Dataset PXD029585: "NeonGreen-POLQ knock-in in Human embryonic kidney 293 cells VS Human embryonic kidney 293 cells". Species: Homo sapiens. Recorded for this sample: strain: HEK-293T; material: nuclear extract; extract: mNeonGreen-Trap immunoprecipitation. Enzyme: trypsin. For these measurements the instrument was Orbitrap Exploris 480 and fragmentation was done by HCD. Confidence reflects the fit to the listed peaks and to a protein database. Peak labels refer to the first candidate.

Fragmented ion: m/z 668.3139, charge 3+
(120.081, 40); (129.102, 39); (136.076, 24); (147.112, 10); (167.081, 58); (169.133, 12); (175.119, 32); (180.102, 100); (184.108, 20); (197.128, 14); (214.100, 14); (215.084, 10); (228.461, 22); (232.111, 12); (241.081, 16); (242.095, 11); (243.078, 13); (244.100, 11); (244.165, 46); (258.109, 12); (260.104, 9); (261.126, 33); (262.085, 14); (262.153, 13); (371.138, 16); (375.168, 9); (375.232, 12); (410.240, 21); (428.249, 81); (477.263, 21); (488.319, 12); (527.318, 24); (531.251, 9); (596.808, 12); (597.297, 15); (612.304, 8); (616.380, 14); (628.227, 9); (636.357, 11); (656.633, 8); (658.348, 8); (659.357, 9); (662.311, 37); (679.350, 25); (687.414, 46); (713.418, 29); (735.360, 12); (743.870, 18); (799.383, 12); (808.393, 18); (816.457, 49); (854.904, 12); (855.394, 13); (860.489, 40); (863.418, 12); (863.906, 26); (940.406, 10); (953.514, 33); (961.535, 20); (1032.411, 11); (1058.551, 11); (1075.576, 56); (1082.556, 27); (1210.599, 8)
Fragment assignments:
175.12 y1 +R
262.15 y2 +S
375.23 y3 +L
488.32 y4 +L
616.38 y5 +Q
687.41 y6 +A
816.46 y7 +E
953.51 y8 +H
477.26 y8++
1082.56 y9 +E
1210.60 y10 +Q
679.35 y11++ +F
743.87 y12++ +E
808.39 y13++ +E
260.10 b2 +QM
596.81 y10-H2O++
597.30 y10-NH3++
735.36 y12-NH3++
799.38 y13-H2O++
863.42 y14-H2O++
863.91 y14-NH3++
242.10 b2-H2O
243.08 b2-NH3
371.14 b3-NH3
1032.41 b8-H2O
232.11 a2
662.31 prec-H2O+++
258.11 internal QE
120.08 imm. F
Peptide call: QMQEEFQEHEAQLLSR, near certain
PTMs: none | Calculated monoisotopic mass: 2001.9214 Da | Precursor mass error: -0.8 ppm | Source protein: Mitochondrial ubiquitin ligase activator of NFKB 1 (MUL1, Q969V5) | Protein positions: 274-289 | Species: Homo sapiens | Measured neutral mass: 2001.920 Da
Probably co-isolated: IM[Oxidation]NTFSVVPSPK [z=2] - y1 147.11, y2 244.17, b2 261.13, b3 375.17, y4 428.25, y5 527.32, y7 713.42, y8 860.49, y9 961.54, y10 1075.58